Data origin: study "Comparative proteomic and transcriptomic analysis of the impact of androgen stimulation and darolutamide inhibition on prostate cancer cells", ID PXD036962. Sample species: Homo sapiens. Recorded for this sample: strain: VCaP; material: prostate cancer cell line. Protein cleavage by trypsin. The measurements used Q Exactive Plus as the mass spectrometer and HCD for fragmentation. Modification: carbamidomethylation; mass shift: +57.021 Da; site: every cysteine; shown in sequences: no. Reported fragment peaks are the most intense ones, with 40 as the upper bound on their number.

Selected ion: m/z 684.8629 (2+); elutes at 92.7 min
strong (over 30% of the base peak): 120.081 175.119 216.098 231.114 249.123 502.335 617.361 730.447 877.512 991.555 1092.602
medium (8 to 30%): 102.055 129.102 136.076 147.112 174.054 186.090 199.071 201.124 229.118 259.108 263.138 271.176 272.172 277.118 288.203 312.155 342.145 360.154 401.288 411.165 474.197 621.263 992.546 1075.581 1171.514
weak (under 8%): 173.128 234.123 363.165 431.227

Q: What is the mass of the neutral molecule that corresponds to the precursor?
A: 1367.711 Da, the result of (m/z minus 1.00728) times 2.

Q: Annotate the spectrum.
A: 175.119 [y1], 288.203 [y2], 401.288 [y3], 502.335 [y4], 617.361 [y5], 730.447 [y6], 877.512 [y7], 991.555 [y8], 1092.602 [y9], 277.118 [b2], 271.176 [y2-NH3], 1075.581 [y9-NH3], 259.108 [b2-H2O], 360.154 [b3-H2O], 474.197 [b4-H2O], 621.263 [b5-H2O], 102.055 [a1], 249.123 [a2], 201.124 [int(LD-CO)], 216.098 [int(TN)], 229.118 [int(LD)], 363.165 [int(FTN)], 120.081 [immonium F]

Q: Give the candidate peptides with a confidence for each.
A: EFTNFLDTIIR
Chance of being right: 0.99

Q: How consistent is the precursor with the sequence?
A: The mass error is +2.0 ppm, as the calculated m/z is 684.8615.

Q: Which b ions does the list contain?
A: b2.